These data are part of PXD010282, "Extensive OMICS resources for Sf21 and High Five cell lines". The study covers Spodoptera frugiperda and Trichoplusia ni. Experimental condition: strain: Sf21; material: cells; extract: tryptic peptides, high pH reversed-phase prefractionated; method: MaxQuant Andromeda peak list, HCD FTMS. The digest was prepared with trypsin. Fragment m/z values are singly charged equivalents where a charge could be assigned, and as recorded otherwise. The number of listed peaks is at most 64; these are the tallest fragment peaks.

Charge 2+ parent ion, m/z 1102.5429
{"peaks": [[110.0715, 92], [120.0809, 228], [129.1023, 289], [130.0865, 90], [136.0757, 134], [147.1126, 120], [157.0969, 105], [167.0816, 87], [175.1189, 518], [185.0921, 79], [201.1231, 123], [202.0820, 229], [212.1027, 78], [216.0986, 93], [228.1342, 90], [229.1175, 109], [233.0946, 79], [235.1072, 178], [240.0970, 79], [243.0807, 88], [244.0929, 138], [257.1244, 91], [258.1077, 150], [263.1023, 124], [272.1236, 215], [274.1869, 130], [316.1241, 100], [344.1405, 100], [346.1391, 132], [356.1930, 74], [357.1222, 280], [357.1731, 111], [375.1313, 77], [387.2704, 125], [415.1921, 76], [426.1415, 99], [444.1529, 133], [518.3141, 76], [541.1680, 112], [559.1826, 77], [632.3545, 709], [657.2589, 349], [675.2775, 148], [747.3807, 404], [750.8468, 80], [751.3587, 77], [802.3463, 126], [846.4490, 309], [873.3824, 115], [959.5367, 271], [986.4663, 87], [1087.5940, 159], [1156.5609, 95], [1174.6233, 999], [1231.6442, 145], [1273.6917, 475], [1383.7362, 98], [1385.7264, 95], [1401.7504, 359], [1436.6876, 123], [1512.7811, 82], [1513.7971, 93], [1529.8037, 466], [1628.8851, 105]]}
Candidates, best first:
- EMNSNVQQVSQLVDNMLVR | confident
Modifications: none
Measured neutral mass: 2203.071 Da
Fragment annotation: y1 175.1189, int. NS 202.0820, int. SQ 216.0986, int. VQ 228.1342, a2 233.0946, b2-H2O 243.0807, int. QQ 257.1244, y2 274.1869, int. NSN 316.1241, int. VQQ 356.1930, b3-H2O 357.1222, b3 375.1313, y3 387.2704, int. NSNV 415.1921, b4-H2O 444.1529, y4 518.3141, b5-NH3 559.1826, y5 632.3545, b6-H2O 657.2589, b6 675.2775, y6 747.3807, y7 846.4490, y8 959.5367, y9 1087.5940, y10 1174.6233, y11 1273.6917, y12-H2O 1383.7362, y12 1401.7504, y13-NH3 1512.7811, y13-NH3 iso1 1513.7971, y13 1529.8037, y14 1628.8851